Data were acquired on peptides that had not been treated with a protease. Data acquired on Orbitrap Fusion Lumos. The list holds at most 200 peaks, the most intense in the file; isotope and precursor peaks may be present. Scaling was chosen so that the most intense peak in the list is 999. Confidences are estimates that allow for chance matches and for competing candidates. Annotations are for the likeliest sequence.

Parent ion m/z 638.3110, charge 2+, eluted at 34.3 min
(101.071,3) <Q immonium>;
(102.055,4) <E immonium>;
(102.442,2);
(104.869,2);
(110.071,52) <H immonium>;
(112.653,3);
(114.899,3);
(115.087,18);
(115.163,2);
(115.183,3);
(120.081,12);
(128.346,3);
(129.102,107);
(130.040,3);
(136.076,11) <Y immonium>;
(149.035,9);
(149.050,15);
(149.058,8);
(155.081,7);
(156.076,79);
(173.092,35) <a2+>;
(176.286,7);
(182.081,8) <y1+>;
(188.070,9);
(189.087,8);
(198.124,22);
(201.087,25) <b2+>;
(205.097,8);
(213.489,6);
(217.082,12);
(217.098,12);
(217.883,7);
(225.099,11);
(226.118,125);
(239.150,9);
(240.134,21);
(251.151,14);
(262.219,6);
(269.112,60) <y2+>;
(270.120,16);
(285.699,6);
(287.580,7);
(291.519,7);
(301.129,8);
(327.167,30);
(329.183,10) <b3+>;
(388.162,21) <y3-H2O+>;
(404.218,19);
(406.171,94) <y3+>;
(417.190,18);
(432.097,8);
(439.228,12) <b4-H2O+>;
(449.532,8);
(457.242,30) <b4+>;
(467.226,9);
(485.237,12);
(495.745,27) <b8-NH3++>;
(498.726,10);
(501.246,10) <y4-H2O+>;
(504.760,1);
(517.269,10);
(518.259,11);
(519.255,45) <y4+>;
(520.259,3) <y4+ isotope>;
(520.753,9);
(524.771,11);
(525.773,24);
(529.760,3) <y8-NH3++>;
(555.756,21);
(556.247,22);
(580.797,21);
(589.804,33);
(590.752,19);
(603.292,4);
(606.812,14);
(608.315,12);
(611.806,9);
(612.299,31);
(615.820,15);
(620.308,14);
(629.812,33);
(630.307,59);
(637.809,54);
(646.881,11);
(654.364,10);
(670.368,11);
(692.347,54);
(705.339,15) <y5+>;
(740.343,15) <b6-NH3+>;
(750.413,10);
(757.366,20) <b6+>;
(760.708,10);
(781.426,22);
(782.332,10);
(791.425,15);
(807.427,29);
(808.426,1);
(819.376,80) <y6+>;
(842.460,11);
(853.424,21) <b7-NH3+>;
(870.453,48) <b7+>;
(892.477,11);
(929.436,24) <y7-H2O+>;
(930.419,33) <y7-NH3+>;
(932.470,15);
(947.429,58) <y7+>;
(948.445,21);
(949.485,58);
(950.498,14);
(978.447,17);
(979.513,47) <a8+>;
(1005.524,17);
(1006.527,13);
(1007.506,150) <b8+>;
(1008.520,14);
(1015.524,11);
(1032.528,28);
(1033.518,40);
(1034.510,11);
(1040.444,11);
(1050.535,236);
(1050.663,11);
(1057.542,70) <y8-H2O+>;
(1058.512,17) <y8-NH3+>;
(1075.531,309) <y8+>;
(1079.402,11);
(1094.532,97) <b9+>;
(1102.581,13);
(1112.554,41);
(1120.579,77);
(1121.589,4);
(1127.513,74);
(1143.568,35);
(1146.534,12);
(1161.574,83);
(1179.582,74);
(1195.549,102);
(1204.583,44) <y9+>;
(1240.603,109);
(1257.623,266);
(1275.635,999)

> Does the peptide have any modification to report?
Negative.

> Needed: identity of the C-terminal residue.
Y, tyrosine.

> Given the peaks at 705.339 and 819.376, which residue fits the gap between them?
The gap comes to 114.037. The residue that fits is asparagine (N), residue mass 114.043.

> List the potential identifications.
AEKQNWLHSY (very strong, 99%)